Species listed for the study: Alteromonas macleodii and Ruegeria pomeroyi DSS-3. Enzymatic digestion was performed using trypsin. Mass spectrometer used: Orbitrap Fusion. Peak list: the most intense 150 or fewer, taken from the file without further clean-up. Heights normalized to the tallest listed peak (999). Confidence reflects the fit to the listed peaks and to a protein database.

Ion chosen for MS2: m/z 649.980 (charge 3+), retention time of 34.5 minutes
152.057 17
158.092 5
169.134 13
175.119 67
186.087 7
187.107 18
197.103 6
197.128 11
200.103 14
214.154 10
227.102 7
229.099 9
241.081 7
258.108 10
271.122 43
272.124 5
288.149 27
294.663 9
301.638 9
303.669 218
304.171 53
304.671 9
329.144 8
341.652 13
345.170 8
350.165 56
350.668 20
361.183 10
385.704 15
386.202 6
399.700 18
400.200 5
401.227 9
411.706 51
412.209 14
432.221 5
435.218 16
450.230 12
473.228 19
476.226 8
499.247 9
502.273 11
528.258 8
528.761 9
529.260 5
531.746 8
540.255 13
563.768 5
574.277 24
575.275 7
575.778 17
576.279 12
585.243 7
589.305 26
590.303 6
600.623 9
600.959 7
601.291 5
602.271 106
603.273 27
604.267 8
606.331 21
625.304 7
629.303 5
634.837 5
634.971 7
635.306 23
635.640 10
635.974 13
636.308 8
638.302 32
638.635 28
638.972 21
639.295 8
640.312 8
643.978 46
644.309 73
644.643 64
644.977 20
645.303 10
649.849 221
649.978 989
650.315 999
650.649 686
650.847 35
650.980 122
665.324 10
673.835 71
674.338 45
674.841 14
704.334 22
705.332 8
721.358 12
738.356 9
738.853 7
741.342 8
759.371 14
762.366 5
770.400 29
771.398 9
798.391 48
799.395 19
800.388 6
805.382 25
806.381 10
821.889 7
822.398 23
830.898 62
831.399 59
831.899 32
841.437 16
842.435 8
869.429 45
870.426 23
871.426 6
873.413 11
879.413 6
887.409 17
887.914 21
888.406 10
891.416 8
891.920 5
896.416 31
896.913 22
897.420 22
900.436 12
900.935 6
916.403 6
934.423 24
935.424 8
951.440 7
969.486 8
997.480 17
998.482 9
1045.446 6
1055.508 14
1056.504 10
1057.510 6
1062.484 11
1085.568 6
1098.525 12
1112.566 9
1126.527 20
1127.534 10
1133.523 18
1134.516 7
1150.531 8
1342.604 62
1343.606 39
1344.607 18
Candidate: MRGQEPVAQETDSTSRR (confidence 99%)
Formula: C76H130N28O30S | Monoisotopic mass: 1946.9228 Da | Bond coverage: 12 of 16 | Source protein: MJ0042 family finger-like domain protein (SPO0336, Q5LXB6) | Residues: 166-182
Fragment ions: y1-NH3 158.092 | internal PV-CO 169.134 | y1 175.119 | internal GQ 186.087 | internal PV 197.128 | internal AQ 200.103 | internal EP 227.102 | internal QE 258.108 | b2-NH3 271.122 | b2-NH3+i 272.124 | b2 288.149 | y5-H2O²⁺ 294.663 | b5²⁺ 301.638 | y5²⁺ 303.669 | y5²⁺+i 304.171 | y5²⁺+2i 304.671 | internal AQE 329.144 | b6-NH3²⁺ 341.652 | b3 345.170 | b6²⁺ 350.165 | b6²⁺+i 350.668 | y6²⁺ 361.183 | b7²⁺ 399.700 | b7²⁺+i 400.200 | y3-NH3 401.227 | y7²⁺ 411.706 | y7²⁺+i 412.209 | internal STSR 432.221 | b8²⁺ 435.218 | b4 473.228 | y8²⁺ 476.226 | b9²⁺ 499.247 | y4-NH3 502.273 | y9-NH3²⁺ 531.746 | y9²⁺ 540.255 | b10²⁺ 563.768 | a5 574.277 | a5+i 575.275 | y10²⁺ 575.778 | y10²⁺+i 576.279 | b5-NH3 585.243 | y5-NH3 589.305 | y5-NH3+i 590.303 | b5 602.271 | b5+i 603.273 | y5 606.331 | y11²⁺ 625.304 | parent-H2O³⁺ 643.978 | parent-NH3³⁺ 644.309 | parent-NH3³⁺+i 644.643 | parent-NH3³⁺+2i 644.977 | parent³⁺ 649.978 | parent³⁺+i 650.315 | parent³⁺+2i 650.649 | parent³⁺+3i 650.980 | y12-NH3²⁺ 665.324 | y12²⁺ 673.835 | y12²⁺+i 674.338 | y12²⁺+2i 674.841 | y6-NH3 704.334 | y6-NH3+i 705.332 | y6 721.358 | y13²⁺ 738.356 | y13²⁺+i 738.853 | a7 770.400 | a7+i 771.398 | b7 798.391 | b7+i 799.395 | y7-NH3 805.382 | y7-NH3+i 806.381 | y15-H2O²⁺ 821.889 | y7 822.398 | y15²⁺ 830.898 | y15²⁺+i 831.399 | y15²⁺+2i 831.899 | a8 841.437 | a8+i 842.435 | b8 869.429 | b8+i 870.426 | b8+2i 871.426 | b16²⁺ 887.409 | b16²⁺+i 887.914 | y16-NH3²⁺ 900.436 | y16-NH3²⁺+i 900.935 | y8-NH3 934.423 | y8-NH3+i 935.424 | y8 951.440 | a9 969.486 | b9 997.480 | b9+i 998.482 | y9-NH3 1062.484 | b10 1126.527 | b10+i 1127.534 | y10-NH3 1133.523 | y10-NH3+i 1134.516 | b12 1342.604 | b12+i 1343.606 | b12+2i 1344.607